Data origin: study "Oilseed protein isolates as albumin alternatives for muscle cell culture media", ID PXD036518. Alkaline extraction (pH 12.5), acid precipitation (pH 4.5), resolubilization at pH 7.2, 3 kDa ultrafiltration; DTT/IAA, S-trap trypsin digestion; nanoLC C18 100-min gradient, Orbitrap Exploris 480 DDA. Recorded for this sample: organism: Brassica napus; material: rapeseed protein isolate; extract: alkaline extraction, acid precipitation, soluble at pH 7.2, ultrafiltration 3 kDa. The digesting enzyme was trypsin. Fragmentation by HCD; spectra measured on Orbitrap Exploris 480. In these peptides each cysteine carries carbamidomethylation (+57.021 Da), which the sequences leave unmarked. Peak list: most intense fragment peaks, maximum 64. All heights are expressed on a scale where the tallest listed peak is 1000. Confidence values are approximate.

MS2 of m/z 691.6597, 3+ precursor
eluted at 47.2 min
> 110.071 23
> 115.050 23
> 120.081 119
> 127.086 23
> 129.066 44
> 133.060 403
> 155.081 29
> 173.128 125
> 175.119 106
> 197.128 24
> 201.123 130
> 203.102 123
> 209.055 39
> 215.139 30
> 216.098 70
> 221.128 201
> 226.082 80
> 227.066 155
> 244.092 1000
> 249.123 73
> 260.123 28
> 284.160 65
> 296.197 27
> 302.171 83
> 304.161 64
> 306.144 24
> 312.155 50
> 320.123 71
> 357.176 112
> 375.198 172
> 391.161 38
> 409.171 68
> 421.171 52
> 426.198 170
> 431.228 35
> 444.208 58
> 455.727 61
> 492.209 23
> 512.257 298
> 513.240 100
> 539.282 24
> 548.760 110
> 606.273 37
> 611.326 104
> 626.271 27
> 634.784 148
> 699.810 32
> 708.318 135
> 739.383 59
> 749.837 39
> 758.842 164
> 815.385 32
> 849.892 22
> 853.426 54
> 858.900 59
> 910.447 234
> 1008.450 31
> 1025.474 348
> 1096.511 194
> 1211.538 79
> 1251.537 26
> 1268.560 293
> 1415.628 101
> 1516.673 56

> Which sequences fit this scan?
DQISITFGDADGNQVHAER
Certainty: 99%
Close rivals: none in contention

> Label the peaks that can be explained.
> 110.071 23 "imm(H)"
> 115.050 23 "unknown"
> 120.081 119 "imm(F)"
> 127.086 23 "unknown"
> 129.066 44 "unknown"
> 133.060 403 "unknown"
> 155.081 29 "unknown"
> 173.128 125 "int(IS-CO)"
> 175.119 106 "y1"
> 197.128 24 "int(IT-H2O)"
> 201.123 130 "int(IS)"
> 203.102 123 "unknown"
> 209.055 39 "unknown"
> 215.139 30 "int(IT)"
> 216.098 70 "a2"
> 221.128 201 "int(TF-CO)"
> 226.082 80 "b2-H2O"
> 227.066 155 "b2-NH3"
> 244.092 1000 "b2"
> 249.123 73 "int(TF)"
> 260.123 28 "unknown"
> 284.160 65 "int(SIT-H2O)"
> 296.197 27 "unknown"
> 302.171 83 "int(SIT)"
> 304.161 64 "y2"
> 306.144 24 "int(TFG)"
> 312.155 50 "unknown"
> 320.123 71 "int(FGD)"
> 357.176 112 "b3"
> 375.198 172 "y3"
> 391.161 38 "int(FGDA)"
> 409.171 68 "unknown"
> 421.171 52 "int(TFGD)"
> 426.198 170 "b4-H2O"
> 431.228 35 "unknown"
> 444.208 58 "b4"
> 455.727 61 "y8++"
> 492.209 23 "unknown"
> 512.257 298 "y4"
> 513.240 100 "y9++"
> 539.282 24 "b5-H2O"
> 548.760 110 "y10++"
> 606.273 37 "y11++"
> 611.326 104 "y5"
> 626.271 27 "y12-NH3++"
> 634.784 148 "y12++"
> 699.810 32 "y13-NH3++"
> 708.318 135 "y13++"
> 739.383 59 "y6"
> 749.837 39 "y14-H2O++"
> 758.842 164 "y14++"
> 815.385 32 "y15++"
> 849.892 22 "b16++"
> 853.426 54 "y7"
> 858.900 59 "y16++"
> 910.447 234 "y8"
> 1008.450 31 "y9-NH3"
> 1025.474 348 "y9"
> 1096.511 194 "y10"
> 1211.538 79 "y11"
> 1251.537 26 "y12-NH3"
> 1268.560 293 "y12"
> 1415.628 101 "y13"
> 1516.673 56 "y14"

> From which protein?
(rape) hypothetical protein (DARMORV10_A10P28950.1, A0A817B8J5, Brassica napus), residues 103 to 121; the same sequence is also encoded elsewhere (other genes: 2).

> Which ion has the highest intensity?
m/z 244.092 = b2; the first 2 residues (DQ), charge 1+.

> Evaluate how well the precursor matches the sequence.
Since the calculated m/z is 691.6592, the error works out to +0.7 ppm.

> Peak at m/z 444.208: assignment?
The peak at m/z 444.208 comes from b4, that is, the first 4 residues (DQIS), charge 1+.